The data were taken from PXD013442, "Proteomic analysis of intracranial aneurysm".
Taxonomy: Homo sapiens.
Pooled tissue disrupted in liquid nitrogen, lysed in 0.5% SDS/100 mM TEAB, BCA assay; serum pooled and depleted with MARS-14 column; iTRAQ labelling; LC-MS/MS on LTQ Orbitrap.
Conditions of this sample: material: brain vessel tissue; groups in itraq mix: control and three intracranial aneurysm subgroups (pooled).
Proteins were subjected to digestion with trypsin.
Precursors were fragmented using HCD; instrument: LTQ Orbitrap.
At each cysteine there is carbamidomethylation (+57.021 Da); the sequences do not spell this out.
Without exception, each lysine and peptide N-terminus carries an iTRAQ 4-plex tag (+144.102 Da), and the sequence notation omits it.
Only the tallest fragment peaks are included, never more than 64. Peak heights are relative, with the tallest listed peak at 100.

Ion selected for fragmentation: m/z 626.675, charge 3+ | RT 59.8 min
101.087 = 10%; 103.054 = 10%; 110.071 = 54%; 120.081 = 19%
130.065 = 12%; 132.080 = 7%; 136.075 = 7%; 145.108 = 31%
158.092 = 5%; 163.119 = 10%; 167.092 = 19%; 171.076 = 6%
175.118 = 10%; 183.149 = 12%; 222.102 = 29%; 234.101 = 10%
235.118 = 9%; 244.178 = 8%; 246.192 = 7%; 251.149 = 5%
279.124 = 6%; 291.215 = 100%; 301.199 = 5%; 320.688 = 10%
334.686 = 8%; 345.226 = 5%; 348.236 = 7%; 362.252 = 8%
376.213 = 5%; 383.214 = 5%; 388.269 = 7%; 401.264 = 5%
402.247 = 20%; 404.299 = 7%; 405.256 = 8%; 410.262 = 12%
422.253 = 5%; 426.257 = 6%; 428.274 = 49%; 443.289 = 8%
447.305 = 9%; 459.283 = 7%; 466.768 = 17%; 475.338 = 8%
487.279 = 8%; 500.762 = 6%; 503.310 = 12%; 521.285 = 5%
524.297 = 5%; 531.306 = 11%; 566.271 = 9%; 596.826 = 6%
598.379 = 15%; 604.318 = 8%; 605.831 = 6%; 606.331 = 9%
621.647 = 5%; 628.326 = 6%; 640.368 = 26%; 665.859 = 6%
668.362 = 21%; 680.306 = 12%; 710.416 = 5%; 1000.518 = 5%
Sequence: VTWHPLSADEGLHK
Estimated probability: 0.99
Other possibilities: n/a
Modified residues: only the fixed ones | Elemental formula: C80[13C]6H132N22[15N]2O23 | Calculated mass: 1877.0039 Da | From protein: Collagen alpha-1(XIV) chain (COL14A1, Q05707) | Species: Homo sapiens | Residues whose order the peaks leave open: S7-E10, G11-L12
Assignments:
110.071	imm(H)
145.108	tag ion
235.118	int HP
244.178	b1
251.149	int LH
291.215	y1
334.686	b4++
345.226	b2
383.214	b5++
410.262	y2-H2O
428.274	y2
500.762	y8++
503.310	a3
531.306	b3
596.826	y10-H2O++
598.379	y4
605.831	y10++
606.331	y10++ 13C
640.368	a4
668.362	b4
1000.518	y8